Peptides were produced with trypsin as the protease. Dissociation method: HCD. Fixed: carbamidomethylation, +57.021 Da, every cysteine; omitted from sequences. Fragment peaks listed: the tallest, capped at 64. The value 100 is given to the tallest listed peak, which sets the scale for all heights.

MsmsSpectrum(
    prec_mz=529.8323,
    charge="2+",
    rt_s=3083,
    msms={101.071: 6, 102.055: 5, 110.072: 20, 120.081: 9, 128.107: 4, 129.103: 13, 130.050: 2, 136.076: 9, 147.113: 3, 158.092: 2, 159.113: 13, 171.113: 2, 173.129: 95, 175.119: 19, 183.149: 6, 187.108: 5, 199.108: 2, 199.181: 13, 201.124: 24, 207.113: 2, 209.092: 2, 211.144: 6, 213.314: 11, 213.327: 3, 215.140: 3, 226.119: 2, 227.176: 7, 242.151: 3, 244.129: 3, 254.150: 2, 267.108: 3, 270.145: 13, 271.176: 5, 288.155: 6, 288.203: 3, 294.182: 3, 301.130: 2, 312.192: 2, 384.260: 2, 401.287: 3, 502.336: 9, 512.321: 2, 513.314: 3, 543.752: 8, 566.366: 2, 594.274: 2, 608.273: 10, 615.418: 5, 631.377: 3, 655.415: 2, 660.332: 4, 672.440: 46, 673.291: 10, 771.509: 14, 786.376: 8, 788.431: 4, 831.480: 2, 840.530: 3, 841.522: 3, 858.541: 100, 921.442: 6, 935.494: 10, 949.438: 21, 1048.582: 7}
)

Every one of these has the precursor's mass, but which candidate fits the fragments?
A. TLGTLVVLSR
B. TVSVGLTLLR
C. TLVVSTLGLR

(B)
Counting the matched b and y ions gives 2 for A, 10 for B and 3 for C.

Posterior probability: 0.99
Ion assignments: 175.119 -> y1 | 288.203 -> y2 | 401.287 -> y3 | 502.336 -> y4 | 615.418 -> y5 | 672.440 -> y6 | 771.509 -> y7 | 858.541 -> y8 | 201.124 -> b2 | 288.155 -> b3 | 158.092 -> y1-NH3 | 271.176 -> y2-NH3 | 384.260 -> y3-NH3 | 655.415 -> y6-NH3 | 840.530 -> y8-H2O | 841.522 -> y8-NH3 | 270.145 -> b3-H2O | 173.129 -> a2 | 159.113 -> int(VS-CO) | 171.113 -> int(GL) | 187.108 -> int(VS) | 215.140 -> int(LT) | 226.119 -> int(SVG-H2O) | 244.129 -> int(SVG)
Apparently also in the isolation window: ILTPIIFKEENLR (3+), giving 227.176 -> b2 | 660.332 -> y5 | 788.431 -> y6 | 935.494 -> y7 | 1048.582 -> y8